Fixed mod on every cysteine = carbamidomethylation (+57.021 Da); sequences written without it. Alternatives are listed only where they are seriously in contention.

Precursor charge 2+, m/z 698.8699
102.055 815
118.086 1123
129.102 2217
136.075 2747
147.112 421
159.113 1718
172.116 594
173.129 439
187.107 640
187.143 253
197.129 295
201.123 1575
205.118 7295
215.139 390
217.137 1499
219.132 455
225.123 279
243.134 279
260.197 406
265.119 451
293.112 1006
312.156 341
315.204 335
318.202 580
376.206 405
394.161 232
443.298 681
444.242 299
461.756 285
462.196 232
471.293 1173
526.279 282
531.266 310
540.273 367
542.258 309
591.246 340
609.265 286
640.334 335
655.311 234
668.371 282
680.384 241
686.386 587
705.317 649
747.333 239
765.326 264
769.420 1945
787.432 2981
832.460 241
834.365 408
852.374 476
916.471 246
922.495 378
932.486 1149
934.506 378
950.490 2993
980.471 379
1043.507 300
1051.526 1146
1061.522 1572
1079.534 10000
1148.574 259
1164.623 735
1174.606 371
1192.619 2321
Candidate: KVSGVGGTTYEISV (confidence 99%)
Mods: none
Theoretical neutral mass: 1395.7246 Da
Share of listed intensity explained: 74%
Backbone bonds with an ion: 8 of 13
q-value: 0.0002
Residues the ladder does not order: K1-S3, G4-V5, G6-T8
Interpreted peaks:
102.055 815 immonium E
118.086 1123 y1
129.102 2217 unassigned
136.075 2747 immonium Y
147.112 421 unassigned
159.113 1718 unassigned
172.116 594 unassigned
173.129 439 int IS-CO
187.107 640 y2-H2O
187.143 253 unassigned
197.129 295 unassigned
201.123 1575 int IS
205.118 7295 y2
215.139 390 int EI-CO
217.137 1499 unassigned
219.132 455 unassigned
225.123 279 int EI-H2O
243.134 279 int EI
260.197 406 unassigned
265.119 451 int TY
293.112 1006 int YE
312.156 341 unassigned
315.204 335 b3
318.202 580 y3
376.206 405 unassigned
394.161 232 int TYE
443.298 681 a5
444.242 299 unassigned
461.756 285 unassigned
462.196 232 unassigned
471.293 1173 b5
526.279 282 unassigned
531.266 310 b11-H2O++
540.273 367 b11++
542.258 309 unassigned
591.246 340 unassigned
609.265 286 unassigned
640.334 335 b13++
655.311 234 unassigned
668.371 282 b8-H2O
680.384 241 unassigned
686.386 587 b8
705.317 649 unassigned
747.333 239 unassigned
765.326 264 unassigned
769.420 1945 b9-H2O
787.432 2981 b9
832.460 241 unassigned
834.365 408 unassigned
852.374 476 unassigned
916.471 246 unassigned
922.495 378 a10
932.486 1149 b10-H2O
934.506 378 unassigned
950.490 2993 b10
980.471 379 unassigned
1043.507 300 unassigned
1051.526 1146 unassigned
1061.522 1572 b11-H2O
1079.534 10000 b11
1148.574 259 unassigned
1164.623 735 a12
1174.606 371 b12-H2O
1192.619 2321 b12

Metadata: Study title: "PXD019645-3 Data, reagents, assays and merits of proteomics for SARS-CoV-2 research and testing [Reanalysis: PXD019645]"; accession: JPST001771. Conditions of this sample: material: cells. Digestion of the proteins employed trypsin. MS/MS acquired on Orbitrap Fusion Lumos.